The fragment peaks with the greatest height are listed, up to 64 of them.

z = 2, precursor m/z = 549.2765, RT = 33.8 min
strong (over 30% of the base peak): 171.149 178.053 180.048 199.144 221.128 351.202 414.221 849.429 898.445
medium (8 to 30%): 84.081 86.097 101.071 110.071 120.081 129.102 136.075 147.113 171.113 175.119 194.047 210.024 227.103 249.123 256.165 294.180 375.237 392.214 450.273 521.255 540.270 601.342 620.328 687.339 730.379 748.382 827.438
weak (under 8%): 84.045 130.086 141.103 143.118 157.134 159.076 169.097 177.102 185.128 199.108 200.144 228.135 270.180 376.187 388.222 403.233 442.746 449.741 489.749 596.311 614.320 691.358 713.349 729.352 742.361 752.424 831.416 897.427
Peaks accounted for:
147.113  y1 +K
392.214  y4 +GTS
521.255  y5 +E
620.328  y6 +V
691.358  y7 +A
748.382  y8 +G
849.429  y9 +T
249.123  b2 +TF
129.102  y1-H2O
130.086  y1-NH3
831.416  y9-H2O
489.749  y10-H2O++
221.128  a2
540.270  p-H2O++
228.135  int GAV
84.045  imm. E-H2O
84.081  imm. K-NH3
120.081  imm. F
Candidate peptides:
1) TFTGAVEGTSK, probability 99%
Explained intensity: 32% | Bonds covered: 7 of 10 | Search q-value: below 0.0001 | Source protein: DUF3224 domain-containing protein (RAM_36325, A0A9R0P3Q3) | Protein positions: 35-45 | Order taken from the database: T1-F2, G8-S10
Looks chimeric with: VVAPEGGVVNR, charge 2, m/z 548.81; its peaks: y1 175.119, b2 199.144, b3 270.180, y6 601.342, y7 730.379, y8 827.438

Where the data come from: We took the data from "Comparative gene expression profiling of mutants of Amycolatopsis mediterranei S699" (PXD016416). The material is from Amycolatopsis mediterranei S699. Sample details: material: cells. Digestion enzyme: trypsin. Data were collected on Q Exactive.